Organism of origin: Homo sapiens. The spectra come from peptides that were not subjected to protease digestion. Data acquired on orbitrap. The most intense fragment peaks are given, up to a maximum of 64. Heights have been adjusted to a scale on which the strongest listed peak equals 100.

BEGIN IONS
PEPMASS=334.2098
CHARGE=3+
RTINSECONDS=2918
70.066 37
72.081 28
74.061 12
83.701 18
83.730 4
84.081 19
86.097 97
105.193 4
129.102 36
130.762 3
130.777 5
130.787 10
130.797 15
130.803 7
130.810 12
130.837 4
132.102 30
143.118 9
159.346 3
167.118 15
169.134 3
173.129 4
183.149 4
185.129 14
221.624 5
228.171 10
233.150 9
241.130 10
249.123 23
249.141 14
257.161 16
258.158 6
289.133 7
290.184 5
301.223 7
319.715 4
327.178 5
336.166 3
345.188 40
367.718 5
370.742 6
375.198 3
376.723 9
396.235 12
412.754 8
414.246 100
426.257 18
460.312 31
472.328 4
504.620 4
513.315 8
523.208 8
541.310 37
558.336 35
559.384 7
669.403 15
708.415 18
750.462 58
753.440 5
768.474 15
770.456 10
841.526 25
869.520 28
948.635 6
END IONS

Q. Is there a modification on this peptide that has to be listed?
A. Nope.

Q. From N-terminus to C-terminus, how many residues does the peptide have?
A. 9 amino acid residues.

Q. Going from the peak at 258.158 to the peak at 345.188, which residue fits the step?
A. Difference 87.030, in line with serine (S) (residue mass 87.032).

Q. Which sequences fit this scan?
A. TRSPVKVTL
Confidence: firm

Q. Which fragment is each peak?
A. 70.066 is Imm-P; 72.081 is Imm-V; 74.061 is a(1); 84.081 is Imm-K-NH3; 86.097 is Imm-L/I; 132.102 is y(1); 221.624 is b(4)++; 228.171 is int VK; 233.150 is y(2); 241.130 is b(2)-NH3; 258.158 is b(2); 319.715 is y(6)-H2O++; 327.178 is b(3)-H2O; 345.188 is b(3); 426.257 is b(8)-H2O++; 460.312 is y(4); 513.315 is a(5); 541.310 is b(5); 559.384 is y(5); 669.403 is b(6); 750.462 is b(7)-H2O; 768.474 is b(7); 841.526 is a(8); 869.520 is b(8)

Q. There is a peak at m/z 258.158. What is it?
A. m/z 258.158 is b(2): the first 2 residues (TR), charge 1+.